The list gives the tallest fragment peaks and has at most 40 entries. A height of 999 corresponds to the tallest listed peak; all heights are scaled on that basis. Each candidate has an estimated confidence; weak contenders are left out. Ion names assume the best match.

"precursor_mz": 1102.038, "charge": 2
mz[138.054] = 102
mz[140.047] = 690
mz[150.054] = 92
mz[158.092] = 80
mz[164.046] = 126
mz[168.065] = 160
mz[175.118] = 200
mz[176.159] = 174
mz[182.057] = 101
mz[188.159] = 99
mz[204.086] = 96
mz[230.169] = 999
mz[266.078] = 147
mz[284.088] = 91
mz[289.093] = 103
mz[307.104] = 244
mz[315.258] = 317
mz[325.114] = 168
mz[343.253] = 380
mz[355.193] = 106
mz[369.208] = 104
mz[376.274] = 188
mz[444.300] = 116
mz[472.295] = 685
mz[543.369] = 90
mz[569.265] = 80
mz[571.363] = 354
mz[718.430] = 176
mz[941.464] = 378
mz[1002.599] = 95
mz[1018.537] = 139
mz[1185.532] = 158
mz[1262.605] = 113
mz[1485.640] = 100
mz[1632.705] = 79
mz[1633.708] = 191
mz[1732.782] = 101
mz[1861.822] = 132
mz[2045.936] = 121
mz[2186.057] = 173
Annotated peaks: y1 175.12; y5 569.27; y9 941.46; y11 1185.53; y14 1485.64; y15 1632.71; b1 343.25; b2 472.30; b3 571.36; b4 718.43; b7 1018.54; b9 1262.61; y1-17 158.09; a1 315.26; a2 444.30; a3 543.37; intact tag 230.17
Top candidate: [TMT6plex]-IEVFGQDEDTTGLSYSGR, highly likely, 90%
Mods: a TMT 6/10/11-plex tag on the N-terminus; Calculated monoisotopic mass: 2202.0643 Da; Intensity explained: 55%; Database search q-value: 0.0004; Protein: Calcium-transporting ATPase (NEMVEDRAFT_v1g160437, A7RM93); Position in protein: 642-659; Protein's organism: Nematostella vectensis; Measured neutral mass: 2202.061 Da

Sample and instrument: The sample under study is from Nematostella vectensis. Sample details: material: decellularized mesoglea (extracellular matrix). Proteins were proteolysed with trypsin. Instrument of acquisition: Q Exactive.